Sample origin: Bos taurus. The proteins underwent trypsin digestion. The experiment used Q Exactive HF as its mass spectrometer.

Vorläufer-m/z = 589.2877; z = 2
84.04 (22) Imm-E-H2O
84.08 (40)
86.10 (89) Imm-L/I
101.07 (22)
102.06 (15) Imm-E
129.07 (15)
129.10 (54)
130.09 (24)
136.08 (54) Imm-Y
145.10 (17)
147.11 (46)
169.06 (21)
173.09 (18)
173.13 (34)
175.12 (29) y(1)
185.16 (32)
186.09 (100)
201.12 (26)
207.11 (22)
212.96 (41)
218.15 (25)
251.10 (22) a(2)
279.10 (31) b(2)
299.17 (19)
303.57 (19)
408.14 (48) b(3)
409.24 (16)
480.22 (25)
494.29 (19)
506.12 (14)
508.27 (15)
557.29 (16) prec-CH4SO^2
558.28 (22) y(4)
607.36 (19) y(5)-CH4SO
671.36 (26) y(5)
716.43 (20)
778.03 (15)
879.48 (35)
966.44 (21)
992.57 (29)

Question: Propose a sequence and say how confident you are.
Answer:
1) YDEVLHM(+15.99)VR | high

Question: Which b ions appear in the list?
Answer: b2 and b3.

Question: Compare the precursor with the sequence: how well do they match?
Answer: Theoretical m/z = 589.2871, thus error = +0.9 ppm.